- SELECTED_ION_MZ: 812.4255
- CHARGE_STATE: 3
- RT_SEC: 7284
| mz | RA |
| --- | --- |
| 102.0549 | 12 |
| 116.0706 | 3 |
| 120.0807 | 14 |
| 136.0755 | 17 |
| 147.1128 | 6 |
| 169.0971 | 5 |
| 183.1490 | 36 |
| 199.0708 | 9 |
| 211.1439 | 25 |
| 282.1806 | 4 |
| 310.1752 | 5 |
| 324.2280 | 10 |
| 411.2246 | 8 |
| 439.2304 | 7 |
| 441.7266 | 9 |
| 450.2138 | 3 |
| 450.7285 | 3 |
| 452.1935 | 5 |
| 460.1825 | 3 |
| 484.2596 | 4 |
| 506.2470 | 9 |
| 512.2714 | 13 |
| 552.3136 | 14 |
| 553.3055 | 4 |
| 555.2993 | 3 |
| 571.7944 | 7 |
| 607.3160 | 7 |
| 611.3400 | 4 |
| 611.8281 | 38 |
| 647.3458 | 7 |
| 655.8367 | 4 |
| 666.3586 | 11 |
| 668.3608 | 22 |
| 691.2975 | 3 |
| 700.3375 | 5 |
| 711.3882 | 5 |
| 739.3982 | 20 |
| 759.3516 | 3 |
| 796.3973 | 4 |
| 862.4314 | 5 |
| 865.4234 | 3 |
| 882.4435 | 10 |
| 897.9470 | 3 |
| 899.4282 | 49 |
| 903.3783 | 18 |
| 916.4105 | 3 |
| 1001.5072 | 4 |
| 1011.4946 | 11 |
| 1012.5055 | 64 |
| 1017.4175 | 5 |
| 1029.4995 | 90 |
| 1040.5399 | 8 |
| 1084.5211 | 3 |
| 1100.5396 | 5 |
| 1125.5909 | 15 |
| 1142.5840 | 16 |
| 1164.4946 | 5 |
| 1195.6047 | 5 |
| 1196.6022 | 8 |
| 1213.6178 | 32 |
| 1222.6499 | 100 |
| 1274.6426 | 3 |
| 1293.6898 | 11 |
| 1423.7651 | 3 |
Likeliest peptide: LPQNVNFSEIAPILC(+57.02)AGVTTYK
Reliability: 99%
Calculated monoisotopic mass: 2434.2566 Da
Cleavages seen: 16 of 21
Protein: alcohol dehydrogenase (adhA, Q1M8J4)
Protein's organism: Rhizobium johnstonii
Residues whose order the peaks leave open: L1-P2, Q3-V5, F7-E9
Marked peaks: 147.1128 y1, 310.1752 y2, 411.2246 y3, 512.2714 y4, 611.3400 y5, 668.3608 y6, 739.3982 y7, 899.4282 y8, 450.2138 y8 2+, 1012.5055 y9, 1125.5909 y10, 1222.6499 y11, 611.8281 y11 2+, 1293.6898 y12, 647.3458 y12 2+, 211.1439 b2, 552.3136 b5, 666.3586 b6, 1029.4995 b9, 1142.5840 b10, 1213.6178 b11, 1423.7651 b13, 796.3973 b7-NH3, 882.4435 b8-H2O, 1011.4946 b9-H2O, 1195.6047 b11-H2O, 1196.6022 b11-NH3, 183.1490 a2, 1001.5072 a9, 169.0971 AP internal, 282.1806 IAP internal, 324.2280 PIL internal, 439.2304 PQNV internal, 484.2596 PILC(+57.02) internal, 555.2993 PILC(+57.02)A internal, 700.3375 PQNVNF internal, 102.0549 imm E, 120.0807 imm F, 136.0755 imm Y
Apparently also in the isolation window: LPDPFAVATQYAFNPDNSDEAR (3+, m/z 813.39): 691.2975 y6, 903.3783 y8, 1017.4175 y9, 1040.5399 b10, 1164.4946 y10, 1274.6426 b12

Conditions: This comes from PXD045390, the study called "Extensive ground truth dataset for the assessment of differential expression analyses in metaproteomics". Proteolytic enzyme: trypsin. Spectra were recorded on Orbitrap Exploris 480 using HCD fragmentation.